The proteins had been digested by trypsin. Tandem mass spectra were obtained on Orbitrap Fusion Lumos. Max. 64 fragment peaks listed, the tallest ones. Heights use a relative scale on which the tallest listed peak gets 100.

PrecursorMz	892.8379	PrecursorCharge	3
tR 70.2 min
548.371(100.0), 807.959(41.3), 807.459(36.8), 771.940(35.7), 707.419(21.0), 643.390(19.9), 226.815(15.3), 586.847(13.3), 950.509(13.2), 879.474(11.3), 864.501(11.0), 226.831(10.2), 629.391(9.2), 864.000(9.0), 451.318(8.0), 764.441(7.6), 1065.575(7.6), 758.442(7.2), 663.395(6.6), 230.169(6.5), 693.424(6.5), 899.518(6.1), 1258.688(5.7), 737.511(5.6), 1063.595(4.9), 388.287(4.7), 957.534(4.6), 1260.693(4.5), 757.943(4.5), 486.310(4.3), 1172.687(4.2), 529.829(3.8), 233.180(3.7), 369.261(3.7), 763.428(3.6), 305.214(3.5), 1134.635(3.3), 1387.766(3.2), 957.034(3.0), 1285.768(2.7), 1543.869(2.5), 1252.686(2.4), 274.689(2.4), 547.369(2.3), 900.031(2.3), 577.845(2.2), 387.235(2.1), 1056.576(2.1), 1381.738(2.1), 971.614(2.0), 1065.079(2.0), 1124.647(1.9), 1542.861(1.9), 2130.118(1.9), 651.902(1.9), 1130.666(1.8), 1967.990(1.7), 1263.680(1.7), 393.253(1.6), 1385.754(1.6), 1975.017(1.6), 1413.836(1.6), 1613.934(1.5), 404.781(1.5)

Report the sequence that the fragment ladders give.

The 3+ precursor at m/z 892.8379 corresponds to a neutral mass of 2675.492 Da.

Reading from the C-terminal end, the y series starts at water plus a proton (19.018):
y1 451.318: +432.300 = K(+304.21)
y2 548.371: +97.053 = P
y3 663.395: +115.024 = D
y4 764.441: +101.046 = T
y5 879.474: +115.033 = D
y6 950.509: +71.035 = A
y7 1063.595: +113.086 = L/I
y8 1134.635: +71.040 = A
y9 1263.680: +129.045 = E
Last y ion to MH+: 1412.82 = a gap of unknown composition

b series from the N-terminal end, starting value H+ (1.007):
b1 737.511: +736.504 = K(+304.21) with the terminal +304.21
b3 971.614: +234.103 = maybe A + Y, or F + S, or H + P; order not shown
b5 1172.687: +201.073 = maybe N + S; order not shown
b6 1285.768: +113.081 = L/I
b7 1413.836: +128.068 = Q
b8 1542.861: +129.025 = E

So far the sequence reads (+304.21)-K(+304.21)<gap 234.103><gap 201.073>LQEALADTDPK(+304.21), with masses in place of the unread parts. Mass does not tell L from I, so L stands for either.

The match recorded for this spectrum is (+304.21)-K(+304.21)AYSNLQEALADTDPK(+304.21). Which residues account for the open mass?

234.103 = AY (calculated 234.100)
201.073 = SN (calculated 201.075)
The whole peptide comes to 2675.495 Da, against 2675.492 measured.

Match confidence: 99%
Peak assignments: 451.318: y1, 548.371: y2, 274.689: y2++, 663.395: y3, 764.441: y4, 879.474: y5, 950.509: y6, 1063.595: y7, 1134.635: y8, 1263.680: y9, 737.511: b1, 369.261: b1++, 404.781: b2++, 971.614: b3, 486.310: b3++, 529.829: b4++, 1172.687: b5, 586.847: b5++, 1285.768: b6, 643.390: b6++, 1413.836: b7, 707.419: b7++, 1542.861: b8, 771.940: b8++, 807.459: b9++, 864.000: b10++, 899.518: b11++, 957.034: b12++, 1065.079: b14++, 577.845: b5-H2O++, 763.428: b8-NH3++, 305.214: whole tag, 807.959: b9++ isotope, 864.501: b10++ isotope, 957.534: b12++ isotope, 1543.869: b8 isotope